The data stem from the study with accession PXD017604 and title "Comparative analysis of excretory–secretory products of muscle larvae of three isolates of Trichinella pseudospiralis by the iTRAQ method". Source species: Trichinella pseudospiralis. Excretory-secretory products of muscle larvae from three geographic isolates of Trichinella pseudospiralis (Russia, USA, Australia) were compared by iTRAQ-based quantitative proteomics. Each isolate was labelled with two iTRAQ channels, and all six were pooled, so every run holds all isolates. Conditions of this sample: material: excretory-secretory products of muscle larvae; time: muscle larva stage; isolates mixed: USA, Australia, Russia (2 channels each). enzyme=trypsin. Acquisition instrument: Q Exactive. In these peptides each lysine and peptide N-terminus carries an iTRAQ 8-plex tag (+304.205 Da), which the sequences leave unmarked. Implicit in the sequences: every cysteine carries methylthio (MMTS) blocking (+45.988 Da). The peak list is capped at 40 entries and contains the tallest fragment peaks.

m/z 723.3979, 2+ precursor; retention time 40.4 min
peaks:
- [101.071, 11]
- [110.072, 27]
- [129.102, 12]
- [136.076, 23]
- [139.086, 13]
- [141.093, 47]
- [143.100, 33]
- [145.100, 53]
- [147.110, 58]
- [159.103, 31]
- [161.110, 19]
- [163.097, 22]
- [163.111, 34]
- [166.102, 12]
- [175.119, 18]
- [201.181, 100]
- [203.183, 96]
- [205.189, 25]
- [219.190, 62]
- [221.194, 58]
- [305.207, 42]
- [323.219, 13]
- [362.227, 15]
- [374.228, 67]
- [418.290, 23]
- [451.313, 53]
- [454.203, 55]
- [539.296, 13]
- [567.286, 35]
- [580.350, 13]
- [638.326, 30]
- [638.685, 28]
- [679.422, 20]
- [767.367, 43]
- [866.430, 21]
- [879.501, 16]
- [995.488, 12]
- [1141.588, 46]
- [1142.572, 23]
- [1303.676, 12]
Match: CIAEVEK
Assignment confidence: 99%
Competing matches: none in contention
Modified residues: only the fixed ones
Formula: C48[13C]14H108N14[15N]2O18S2
Calculated mass: 1444.7879 Da
Precursor error: -4.6 ppm
Matched intensity: 26%
Bond coverage: 6 of 6
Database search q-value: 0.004
Source protein: Albumin (ALB, P02769)
Ions assigned:
* 305.207 = intact tag
* 451.313 = y1
* 454.203 = b1
* 539.296 = a2
* 567.286 = b2
* 580.350 = y2
* 638.326 = b3
* 679.422 = y3
* 767.367 = b4
* 866.430 = b5
* 879.501 = y5
* 995.488 = b6